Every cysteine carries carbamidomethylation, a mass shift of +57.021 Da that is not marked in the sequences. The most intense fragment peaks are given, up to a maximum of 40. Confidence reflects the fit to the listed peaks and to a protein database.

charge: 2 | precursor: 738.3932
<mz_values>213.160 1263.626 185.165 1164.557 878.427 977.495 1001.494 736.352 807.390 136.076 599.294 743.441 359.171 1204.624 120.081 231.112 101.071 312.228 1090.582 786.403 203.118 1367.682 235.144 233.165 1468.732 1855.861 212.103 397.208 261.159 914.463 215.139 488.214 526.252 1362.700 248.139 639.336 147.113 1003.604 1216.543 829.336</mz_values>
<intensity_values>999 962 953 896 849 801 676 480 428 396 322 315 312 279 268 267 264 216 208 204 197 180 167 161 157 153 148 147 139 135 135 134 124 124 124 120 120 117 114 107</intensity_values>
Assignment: IVVYSQFLESYK (confidence 99%)
Mods: none
Molecular formula: C71H106N14O20
Matched intensity: 54%
Cleavages seen: 10 of 11
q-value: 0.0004
Measured neutral mass: 1474.772 Da
Assignments:
  101.071 Q immonium
  120.081 F immonium
  136.076 Y immonium
  147.113 y(1)
  185.165 a(2)
  213.160 b(2)
  233.165 int FL-CO
  261.159 int FL
  312.228 b(3)
  397.208 y(3)
  526.252 y(4)
  639.336 y(5)
  786.403 y(6)
  914.463 y(7)
  1001.494 y(8)
  1164.557 y(9)
  1263.626 y(10)
  1362.700 y(11)

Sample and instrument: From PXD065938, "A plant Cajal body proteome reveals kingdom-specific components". The biological source of the sample is Nicotiana benthamiana. Sample details: material: leaf nuclear fractions and isolated Cajal bodies; extract: fluorescence-activated sorted nuclei and particles, crosslink reversed; method: label-free, Orbitrap Exploris 480, top20 HCD; pooled peak list. Protein digestion was performed with trypsin. The software merged each recognised isotope cluster into one peak at charge 1.